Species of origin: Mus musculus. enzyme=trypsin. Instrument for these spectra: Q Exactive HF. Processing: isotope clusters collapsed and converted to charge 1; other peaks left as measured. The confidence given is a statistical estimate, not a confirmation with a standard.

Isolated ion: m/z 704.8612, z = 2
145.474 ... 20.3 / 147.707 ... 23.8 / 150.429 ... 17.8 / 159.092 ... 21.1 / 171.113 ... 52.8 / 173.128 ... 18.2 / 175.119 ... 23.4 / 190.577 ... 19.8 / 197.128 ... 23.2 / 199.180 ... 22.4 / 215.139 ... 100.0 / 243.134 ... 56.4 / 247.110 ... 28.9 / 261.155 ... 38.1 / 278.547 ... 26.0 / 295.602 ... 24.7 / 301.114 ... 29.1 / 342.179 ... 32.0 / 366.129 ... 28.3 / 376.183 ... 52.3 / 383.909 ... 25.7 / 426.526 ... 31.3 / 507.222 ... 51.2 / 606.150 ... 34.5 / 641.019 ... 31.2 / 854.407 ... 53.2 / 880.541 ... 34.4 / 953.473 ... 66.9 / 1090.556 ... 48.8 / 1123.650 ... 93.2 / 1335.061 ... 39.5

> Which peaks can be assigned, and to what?
a2 215.139 | b2 243.134 | y2 261.155 | y3 376.183 | y4 507.222 | y7 854.407 | y8 953.473

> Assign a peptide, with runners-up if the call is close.
EIAAAVAYIMDNK
Assignment confidence: 0.99

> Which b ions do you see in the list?
b2.

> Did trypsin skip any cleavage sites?
Count: 0.

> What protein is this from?
Helicase-like transcription factor (Hltf, Q6PCN7), residues 114 to 126 (not unique: other genes encoding it, 1).

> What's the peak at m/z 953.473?
The ion at m/z 953.473 is y8, corresponding to the last 8 residues (VAYIMDNK), charge 1+.